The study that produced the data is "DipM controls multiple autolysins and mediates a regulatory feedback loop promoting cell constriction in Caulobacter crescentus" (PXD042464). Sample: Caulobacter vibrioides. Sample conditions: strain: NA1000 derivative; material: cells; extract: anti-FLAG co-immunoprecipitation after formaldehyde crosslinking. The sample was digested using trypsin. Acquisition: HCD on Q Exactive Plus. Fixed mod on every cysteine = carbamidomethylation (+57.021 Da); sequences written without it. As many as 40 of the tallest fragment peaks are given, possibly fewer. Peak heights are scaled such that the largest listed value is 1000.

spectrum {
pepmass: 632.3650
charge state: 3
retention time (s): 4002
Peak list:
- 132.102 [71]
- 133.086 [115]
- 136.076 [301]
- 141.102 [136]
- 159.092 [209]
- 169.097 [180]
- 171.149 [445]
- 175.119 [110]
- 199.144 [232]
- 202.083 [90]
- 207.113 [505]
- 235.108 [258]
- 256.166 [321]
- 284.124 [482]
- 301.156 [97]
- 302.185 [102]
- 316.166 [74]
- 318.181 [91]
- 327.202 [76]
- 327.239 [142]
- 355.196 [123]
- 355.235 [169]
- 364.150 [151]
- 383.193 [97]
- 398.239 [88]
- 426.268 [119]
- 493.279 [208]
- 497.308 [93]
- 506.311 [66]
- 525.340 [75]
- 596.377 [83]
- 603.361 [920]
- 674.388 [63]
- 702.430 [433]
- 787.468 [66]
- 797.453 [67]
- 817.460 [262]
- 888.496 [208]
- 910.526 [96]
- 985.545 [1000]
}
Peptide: VVGVVAASNLPADVPAFLR
P(correct): 99%
Modified residues: none | Chemical formula: C87H143N23O24 | Precursor mass error: +2.9 ppm | Share of listed intensity explained: 71% | Backbone bonds with an ion: 13 of 18 | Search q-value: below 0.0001 | From protein: Zinc dependent phospholipase C/S1-P1 nuclease-family protein (CCNA_01183, A0A0H3C6P5) | Protein's organism: Caulobacter vibrioides | Neutral mass: 1894.073 Da | Stretches of unproven order: V5-A6, S8-N9, A16-L18
Explained peaks:
* 141.10 = int PA-CO
* 169.10 = int PA
* 171.15 = a2+
* 175.12 = y1+
* 199.14 = b2+
* 202.08 = int SN
* 256.17 = b3+
* 284.12 = int PAD
* 302.19 = y5++
* 316.17 = int PAF
* 327.20 = int GVVA
* 327.24 = a4+
* 355.24 = b4+
* 383.19 = int PADV
* 493.28 = y9++
* 506.31 = y4+
* 525.34 = b6+
* 596.38 = b7+
* 603.36 = y5+
* 702.43 = y6+
* 797.45 = b9+
* 817.46 = y7+
* 888.50 = y8+
* 985.55 = y9+